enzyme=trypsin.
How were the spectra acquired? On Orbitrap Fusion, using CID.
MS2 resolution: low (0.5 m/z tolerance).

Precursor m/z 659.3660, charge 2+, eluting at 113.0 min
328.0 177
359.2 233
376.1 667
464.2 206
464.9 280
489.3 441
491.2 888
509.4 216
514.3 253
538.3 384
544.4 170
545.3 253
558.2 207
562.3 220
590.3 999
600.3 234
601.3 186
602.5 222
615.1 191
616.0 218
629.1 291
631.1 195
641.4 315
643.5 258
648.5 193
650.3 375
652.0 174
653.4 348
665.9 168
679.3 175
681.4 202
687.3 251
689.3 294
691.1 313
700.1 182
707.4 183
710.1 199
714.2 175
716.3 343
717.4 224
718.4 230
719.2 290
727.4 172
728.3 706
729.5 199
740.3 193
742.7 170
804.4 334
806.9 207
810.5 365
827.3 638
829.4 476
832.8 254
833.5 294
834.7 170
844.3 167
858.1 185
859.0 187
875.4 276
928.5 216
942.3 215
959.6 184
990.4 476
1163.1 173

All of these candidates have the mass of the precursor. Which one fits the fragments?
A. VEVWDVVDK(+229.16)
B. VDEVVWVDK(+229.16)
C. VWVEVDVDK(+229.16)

Answer A: VEVWDVVDK(+229.16). b and y ions with a match: 13 for A, 7 for B and 8 for C.

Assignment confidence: confident
Assigned peaks: 359.2 [y1-NH3] | 376.1 [y1] | 491.2 [y2] | 514.3 [b4] | 545.3 [y7++] | 590.3 [y3] | 629.1 [b5] | 650.3 [precursor-H2O++] | 689.3 [y4] | 728.3 [b6] | 729.5 [b6 isotope] | 804.4 [y5] | 827.3 [b7] | 990.4 [y6]